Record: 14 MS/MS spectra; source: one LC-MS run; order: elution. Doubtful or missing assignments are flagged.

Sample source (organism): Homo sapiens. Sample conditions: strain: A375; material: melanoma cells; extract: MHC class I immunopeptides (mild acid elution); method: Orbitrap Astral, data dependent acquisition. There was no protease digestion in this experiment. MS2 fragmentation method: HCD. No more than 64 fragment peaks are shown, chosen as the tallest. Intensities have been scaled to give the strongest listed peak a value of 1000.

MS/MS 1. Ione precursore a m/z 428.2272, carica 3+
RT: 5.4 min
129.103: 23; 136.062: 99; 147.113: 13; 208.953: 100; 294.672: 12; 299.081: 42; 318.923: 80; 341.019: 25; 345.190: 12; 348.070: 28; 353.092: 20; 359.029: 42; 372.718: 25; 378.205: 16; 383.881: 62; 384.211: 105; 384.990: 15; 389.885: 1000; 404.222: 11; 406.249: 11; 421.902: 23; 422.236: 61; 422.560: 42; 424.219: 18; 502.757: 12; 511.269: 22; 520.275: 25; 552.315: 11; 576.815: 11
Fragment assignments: 147.113 y1, 424.219 y3, 552.315 y4, 345.190 y5 2+, 389.885 y9 3+, 129.103 y1-H2O, 502.757 b8-H2O 2+, 422.236 prec-H2O 3+, 422.560 prec-NH3 3+
Top hit: DPRPQHKYNK
P(correct): 0.90
Share of listed intensity explained: 61% | Neutral mass: 1281.660 Da

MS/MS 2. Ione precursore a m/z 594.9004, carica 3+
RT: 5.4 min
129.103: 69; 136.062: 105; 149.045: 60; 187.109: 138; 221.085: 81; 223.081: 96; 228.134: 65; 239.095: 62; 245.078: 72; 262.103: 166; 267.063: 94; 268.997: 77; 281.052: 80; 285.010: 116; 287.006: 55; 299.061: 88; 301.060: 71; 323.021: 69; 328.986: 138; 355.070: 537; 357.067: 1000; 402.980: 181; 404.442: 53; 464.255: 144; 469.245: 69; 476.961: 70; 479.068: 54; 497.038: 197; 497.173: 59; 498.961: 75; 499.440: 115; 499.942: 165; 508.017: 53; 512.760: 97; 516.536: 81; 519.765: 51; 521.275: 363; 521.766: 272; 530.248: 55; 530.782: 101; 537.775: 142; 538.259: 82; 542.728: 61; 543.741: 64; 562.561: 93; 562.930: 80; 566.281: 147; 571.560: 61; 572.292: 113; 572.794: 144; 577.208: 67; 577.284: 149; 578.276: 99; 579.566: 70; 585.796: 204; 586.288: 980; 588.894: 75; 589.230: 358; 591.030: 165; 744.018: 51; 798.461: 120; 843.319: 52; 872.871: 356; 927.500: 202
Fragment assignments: nothing assigned
Top hit: not identified
Neutral mass: 1781.679 Da

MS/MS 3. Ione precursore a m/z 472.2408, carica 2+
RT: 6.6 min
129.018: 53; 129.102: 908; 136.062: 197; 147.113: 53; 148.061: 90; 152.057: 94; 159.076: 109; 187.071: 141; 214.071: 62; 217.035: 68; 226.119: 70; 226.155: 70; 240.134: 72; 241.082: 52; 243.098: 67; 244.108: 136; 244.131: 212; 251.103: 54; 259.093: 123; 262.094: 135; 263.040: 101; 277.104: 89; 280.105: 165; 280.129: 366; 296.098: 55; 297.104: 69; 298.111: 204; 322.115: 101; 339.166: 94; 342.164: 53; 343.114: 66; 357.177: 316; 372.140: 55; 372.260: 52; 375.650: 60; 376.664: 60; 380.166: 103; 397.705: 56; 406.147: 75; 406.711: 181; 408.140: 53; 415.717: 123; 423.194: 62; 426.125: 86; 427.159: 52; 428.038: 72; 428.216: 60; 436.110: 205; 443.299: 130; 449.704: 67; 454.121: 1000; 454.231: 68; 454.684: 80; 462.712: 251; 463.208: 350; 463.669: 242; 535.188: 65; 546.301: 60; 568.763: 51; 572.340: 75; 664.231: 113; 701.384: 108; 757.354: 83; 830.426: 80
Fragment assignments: 147.113 y1, 372.260 y3, 443.299 y4, 572.340 y5, 701.384 y6, 830.426 y7, 415.717 y7 2+, 243.098 b2, 372.140 b3, 129.102 y1-H2O, 406.711 y7-H2O 2+
Top hit: [Acetyl]-AEEEAPKK
P(correct): 0.90
Share of listed intensity explained: 21% | Neutral mass: 942.467 Da

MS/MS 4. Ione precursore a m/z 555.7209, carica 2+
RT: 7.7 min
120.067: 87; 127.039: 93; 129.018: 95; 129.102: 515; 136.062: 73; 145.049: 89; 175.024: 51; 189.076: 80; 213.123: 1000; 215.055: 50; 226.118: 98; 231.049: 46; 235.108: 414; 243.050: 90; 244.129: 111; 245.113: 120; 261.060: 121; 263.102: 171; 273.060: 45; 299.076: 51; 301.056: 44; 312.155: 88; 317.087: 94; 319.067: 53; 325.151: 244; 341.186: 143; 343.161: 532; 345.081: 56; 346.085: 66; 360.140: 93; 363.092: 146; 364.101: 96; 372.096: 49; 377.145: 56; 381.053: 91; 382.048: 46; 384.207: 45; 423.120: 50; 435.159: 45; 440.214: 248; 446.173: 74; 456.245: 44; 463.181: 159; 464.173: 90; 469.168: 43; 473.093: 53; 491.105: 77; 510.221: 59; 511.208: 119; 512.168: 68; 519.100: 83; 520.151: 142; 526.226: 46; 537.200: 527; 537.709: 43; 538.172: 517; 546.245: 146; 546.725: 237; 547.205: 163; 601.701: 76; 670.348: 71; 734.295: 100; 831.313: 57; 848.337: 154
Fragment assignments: 120.067 y1, 734.295 y7, 848.337 y8, 263.102 b2, 377.145 b3, 464.173 b4, 831.313 y8-NH3, 235.108 a2, 547.205 prec-NH3 2+
Top hit: DFNSDTHSST
P(correct): 0.80
Neutral mass: 1109.427 Da

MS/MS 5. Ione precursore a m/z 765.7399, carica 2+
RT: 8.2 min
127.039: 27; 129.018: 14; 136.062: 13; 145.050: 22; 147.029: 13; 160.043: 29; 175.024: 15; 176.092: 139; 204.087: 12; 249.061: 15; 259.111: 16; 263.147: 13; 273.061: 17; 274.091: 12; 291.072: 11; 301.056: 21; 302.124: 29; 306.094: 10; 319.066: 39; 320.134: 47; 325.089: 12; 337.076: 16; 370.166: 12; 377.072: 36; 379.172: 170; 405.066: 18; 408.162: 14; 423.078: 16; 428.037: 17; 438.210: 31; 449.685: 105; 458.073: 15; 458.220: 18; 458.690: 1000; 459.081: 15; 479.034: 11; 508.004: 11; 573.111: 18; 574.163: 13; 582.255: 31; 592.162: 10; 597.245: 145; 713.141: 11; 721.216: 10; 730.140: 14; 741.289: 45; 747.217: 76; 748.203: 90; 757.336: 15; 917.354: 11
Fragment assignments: nothing assigned
Top hit: unassigned
Neutral mass: 1529.465 Da

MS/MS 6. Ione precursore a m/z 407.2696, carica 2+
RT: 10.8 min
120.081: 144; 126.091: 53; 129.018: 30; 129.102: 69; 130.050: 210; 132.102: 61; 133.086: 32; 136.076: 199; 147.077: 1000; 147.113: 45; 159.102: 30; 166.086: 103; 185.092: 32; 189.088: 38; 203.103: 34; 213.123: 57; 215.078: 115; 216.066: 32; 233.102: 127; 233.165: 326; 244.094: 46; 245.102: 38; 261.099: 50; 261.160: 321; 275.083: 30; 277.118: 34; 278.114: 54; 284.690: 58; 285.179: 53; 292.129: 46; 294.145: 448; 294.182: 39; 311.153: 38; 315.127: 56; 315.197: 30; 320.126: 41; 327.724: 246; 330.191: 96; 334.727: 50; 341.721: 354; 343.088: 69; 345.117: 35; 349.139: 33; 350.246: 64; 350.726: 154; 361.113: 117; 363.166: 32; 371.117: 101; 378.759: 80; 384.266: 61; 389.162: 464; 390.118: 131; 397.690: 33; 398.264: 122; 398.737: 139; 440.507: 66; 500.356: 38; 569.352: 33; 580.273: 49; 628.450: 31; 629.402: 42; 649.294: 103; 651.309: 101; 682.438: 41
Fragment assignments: 132.102 y1, 500.356 y4, 628.450 y5, 350.246 y6 2+, 378.759 y7 2+, 569.352 b6, 285.179 b6 2+, 682.438 b7, 341.721 b7 2+, 398.264 prec-H2O 2+
Top hit: GGAKRVII
P(correct): 0.90
Share of listed intensity explained: 13% | Neutral mass: 812.525 Da

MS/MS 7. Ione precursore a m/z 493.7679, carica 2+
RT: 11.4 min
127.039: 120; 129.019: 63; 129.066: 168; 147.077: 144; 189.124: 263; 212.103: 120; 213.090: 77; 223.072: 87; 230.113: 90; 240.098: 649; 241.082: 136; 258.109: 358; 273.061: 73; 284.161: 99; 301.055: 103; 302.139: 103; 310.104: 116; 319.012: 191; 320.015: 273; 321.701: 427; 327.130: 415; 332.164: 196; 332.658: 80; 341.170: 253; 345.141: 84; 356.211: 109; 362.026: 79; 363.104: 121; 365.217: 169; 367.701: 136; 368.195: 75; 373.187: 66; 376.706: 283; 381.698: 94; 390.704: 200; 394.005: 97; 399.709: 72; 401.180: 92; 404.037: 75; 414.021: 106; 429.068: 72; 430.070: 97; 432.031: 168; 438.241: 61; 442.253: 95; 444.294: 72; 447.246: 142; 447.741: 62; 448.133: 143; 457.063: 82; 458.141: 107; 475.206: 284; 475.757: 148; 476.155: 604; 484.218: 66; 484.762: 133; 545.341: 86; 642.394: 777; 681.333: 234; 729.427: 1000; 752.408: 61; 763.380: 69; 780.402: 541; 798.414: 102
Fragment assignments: 189.124 y2, 444.294 y4, 545.341 y5, 642.394 y6, 321.701 y6 2+, 729.427 y7, 365.217 y7 2+, 258.109 b2, 345.141 b3, 798.414 b7, 399.709 b7 2+, 356.211 y7-H2O 2+, 240.098 b2-H2O, 241.082 b2-NH3, 327.130 b3-H2O, 681.333 b6-H2O, 341.170 b6-H2O 2+, 780.402 b7-H2O, 390.704 b7-H2O 2+, 447.246 b8-H2O 2+, 447.741 b8-NH3 2+, 230.113 a2, 484.762 prec-H2O 2+
Top hit: EQSPTRVLG
P(correct): 0.90
Share of listed intensity explained: 55% | Neutral mass: 985.521 Da

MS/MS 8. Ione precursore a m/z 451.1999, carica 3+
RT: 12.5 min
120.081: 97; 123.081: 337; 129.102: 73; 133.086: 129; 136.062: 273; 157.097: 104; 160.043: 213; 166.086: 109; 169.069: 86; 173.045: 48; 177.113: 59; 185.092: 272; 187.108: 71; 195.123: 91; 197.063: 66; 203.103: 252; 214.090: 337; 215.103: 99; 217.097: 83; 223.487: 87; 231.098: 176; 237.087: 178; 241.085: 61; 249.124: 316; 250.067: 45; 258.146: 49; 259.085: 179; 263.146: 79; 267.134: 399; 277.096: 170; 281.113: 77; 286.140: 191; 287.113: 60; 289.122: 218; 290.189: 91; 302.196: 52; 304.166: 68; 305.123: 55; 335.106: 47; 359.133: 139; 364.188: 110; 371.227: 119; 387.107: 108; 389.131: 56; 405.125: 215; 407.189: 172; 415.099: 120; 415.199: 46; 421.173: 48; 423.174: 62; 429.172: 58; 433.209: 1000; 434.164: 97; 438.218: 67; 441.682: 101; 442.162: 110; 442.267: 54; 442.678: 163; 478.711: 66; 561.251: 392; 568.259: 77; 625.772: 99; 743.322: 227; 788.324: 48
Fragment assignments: 166.086 y1, 438.218 y7 2+, 561.251 y9 2+, 625.772 y10 2+, 231.098 b2, 203.103 a2, 120.081 imm F
Top hit: TEMDSHEEKVF
P(correct): 0.80
Neutral mass: 1350.578 Da

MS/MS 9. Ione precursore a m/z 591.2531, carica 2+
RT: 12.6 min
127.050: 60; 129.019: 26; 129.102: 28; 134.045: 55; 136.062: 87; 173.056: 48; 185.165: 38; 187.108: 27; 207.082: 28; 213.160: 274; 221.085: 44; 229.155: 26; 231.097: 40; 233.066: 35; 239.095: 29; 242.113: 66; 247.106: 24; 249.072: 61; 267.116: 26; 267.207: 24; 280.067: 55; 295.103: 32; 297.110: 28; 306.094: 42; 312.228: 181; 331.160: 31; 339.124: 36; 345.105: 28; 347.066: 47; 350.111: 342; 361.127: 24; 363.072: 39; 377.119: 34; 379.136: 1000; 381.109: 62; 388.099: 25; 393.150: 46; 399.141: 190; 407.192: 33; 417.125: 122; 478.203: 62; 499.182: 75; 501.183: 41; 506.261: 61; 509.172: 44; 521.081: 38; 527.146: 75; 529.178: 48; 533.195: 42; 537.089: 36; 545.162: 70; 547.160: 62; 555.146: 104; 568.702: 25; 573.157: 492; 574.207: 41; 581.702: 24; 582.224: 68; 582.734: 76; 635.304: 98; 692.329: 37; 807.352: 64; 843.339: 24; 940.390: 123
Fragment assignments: 134.045 y1, 249.072 y2, 306.094 y3, 843.339 y8, 940.390 y9, 242.113 b2, 417.125 y4-H2O, 582.734 prec-NH3 2+
Top hit: [Acetyl]-AQPPPDVEGDD
P(correct): 0.85
Share of listed intensity explained: 11% | Neutral mass: 1180.492 Da

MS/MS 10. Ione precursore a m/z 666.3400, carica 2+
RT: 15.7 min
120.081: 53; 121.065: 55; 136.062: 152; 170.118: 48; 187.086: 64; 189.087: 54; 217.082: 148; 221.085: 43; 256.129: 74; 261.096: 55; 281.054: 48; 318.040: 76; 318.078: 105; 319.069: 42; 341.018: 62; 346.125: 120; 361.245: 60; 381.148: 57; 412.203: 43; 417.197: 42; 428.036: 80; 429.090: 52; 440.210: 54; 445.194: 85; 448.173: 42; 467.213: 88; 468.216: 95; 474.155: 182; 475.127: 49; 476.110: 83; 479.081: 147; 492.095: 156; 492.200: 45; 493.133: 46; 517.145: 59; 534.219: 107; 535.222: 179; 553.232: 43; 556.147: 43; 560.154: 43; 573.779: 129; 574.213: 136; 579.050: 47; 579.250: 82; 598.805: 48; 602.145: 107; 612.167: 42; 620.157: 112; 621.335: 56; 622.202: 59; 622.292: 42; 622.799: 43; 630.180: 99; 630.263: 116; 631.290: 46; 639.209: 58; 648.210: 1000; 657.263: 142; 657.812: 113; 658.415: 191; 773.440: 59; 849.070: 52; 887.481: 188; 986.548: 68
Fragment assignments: 361.245 y3, 658.415 y6, 773.440 y7, 887.481 y8, 986.548 y9, 217.082 b2, 346.125 b3, 445.194 b4, 189.087 a2, 417.197 a4
Top hit: TDEVNDPSLTIK
P(correct): 0.95
Share of listed intensity explained: 17% | Neutral mass: 1330.665 Da

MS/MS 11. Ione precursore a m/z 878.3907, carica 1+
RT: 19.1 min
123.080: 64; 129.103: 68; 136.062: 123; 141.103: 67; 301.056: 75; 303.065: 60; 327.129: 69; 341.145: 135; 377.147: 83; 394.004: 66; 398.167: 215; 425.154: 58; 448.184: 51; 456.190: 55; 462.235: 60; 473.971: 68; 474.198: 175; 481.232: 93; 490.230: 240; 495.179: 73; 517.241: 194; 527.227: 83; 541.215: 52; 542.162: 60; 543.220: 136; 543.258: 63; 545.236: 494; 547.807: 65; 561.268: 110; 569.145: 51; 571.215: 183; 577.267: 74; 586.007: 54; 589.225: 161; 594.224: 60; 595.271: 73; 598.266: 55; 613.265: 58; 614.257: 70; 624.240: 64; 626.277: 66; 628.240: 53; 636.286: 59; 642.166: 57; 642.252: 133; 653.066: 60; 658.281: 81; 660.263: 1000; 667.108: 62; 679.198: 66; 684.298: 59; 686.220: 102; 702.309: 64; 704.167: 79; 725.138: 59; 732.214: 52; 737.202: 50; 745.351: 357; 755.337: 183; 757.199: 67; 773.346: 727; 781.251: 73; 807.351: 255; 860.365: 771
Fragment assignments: 481.232 y4, 595.271 y6, 807.351 y8, 341.145 b4, 398.167 b5, 545.236 b6, 660.263 b7, 773.346 b8, 577.267 y6-H2O, 527.227 b6-H2O, 642.252 b7-H2O, 755.337 b8-H2O, 141.103 a2, 517.241 a6, 745.351 a8, 327.129 internal PDGG, 377.147 internal DGGF, 474.198 internal PDGGF, 589.225 internal PDGGFD
Top hit: APDGGFDLS
P(correct): 0.95
Share of listed intensity explained: 53% | Neutral mass: 877.383 Da

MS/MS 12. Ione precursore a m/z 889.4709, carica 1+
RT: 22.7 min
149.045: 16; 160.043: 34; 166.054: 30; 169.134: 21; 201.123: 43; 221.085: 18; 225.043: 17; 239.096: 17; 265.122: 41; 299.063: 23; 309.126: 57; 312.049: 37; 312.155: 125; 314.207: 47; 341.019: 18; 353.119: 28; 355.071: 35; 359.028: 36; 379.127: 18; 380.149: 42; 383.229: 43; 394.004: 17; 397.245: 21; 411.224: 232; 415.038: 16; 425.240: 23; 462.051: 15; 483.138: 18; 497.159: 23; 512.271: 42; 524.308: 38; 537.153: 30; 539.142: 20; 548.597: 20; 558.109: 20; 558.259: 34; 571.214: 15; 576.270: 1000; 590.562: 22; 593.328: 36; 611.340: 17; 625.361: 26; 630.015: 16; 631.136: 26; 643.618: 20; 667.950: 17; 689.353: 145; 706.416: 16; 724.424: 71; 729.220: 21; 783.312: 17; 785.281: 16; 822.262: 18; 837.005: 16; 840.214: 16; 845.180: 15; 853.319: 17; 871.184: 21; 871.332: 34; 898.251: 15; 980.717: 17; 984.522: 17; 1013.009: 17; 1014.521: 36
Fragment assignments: 166.054 y1, 265.122 y2, 380.149 y3, 576.270 y5, 689.353 y6, 201.123 b2, 314.207 b3, 625.361 b6, 724.424 b7, 512.271 y5-CH4SO, 558.259 y5-H2O, 706.416 b7-H2O, 312.155 internal PVD, 411.224 internal PVDV, 425.240 internal IPVD
Top hit: TVIPVDVM[Oxidation]
P(correct): 0.90
Share of listed intensity explained: 63% | Neutral mass: 888.464 Da

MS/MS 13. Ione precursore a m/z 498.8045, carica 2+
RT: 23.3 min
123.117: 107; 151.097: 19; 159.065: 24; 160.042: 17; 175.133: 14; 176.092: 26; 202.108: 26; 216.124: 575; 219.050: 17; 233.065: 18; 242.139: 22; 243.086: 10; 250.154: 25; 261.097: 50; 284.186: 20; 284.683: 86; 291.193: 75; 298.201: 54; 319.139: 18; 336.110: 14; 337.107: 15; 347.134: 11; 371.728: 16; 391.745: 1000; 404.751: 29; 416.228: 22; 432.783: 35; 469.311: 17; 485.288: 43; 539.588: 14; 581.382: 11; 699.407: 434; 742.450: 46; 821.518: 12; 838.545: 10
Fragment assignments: nothing assigned
Top hit: no reliable match
Neutral mass: 995.594 Da

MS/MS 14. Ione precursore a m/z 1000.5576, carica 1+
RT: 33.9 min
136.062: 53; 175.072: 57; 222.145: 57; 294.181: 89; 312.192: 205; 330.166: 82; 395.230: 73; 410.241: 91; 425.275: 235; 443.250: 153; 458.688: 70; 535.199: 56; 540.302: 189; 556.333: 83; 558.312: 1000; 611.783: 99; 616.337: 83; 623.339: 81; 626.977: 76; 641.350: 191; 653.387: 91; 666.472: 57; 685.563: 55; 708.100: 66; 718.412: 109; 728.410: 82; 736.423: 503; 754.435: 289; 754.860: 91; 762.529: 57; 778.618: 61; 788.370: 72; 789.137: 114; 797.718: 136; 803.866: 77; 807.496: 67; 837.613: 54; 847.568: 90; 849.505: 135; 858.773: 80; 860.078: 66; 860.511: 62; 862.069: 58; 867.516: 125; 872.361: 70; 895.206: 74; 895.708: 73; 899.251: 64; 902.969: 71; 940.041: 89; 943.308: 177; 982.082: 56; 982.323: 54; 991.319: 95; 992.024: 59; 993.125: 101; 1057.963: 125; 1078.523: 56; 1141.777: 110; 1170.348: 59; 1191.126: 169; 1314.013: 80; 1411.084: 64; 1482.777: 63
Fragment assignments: 558.312 y5, 443.250 b4, 540.302 b5, 641.350 b6, 754.435 b7, 867.516 b8, 623.339 b6-H2O, 736.423 b7-H2O, 849.505 b8-H2O, 294.181 internal LTP-H2O, 312.192 internal LTP, 330.166 internal DLT, 425.275 internal PTIL
Top hit: LDLTPTILD
P(correct): 0.95
Share of listed intensity explained: 45% | Neutral mass: 999.550 Da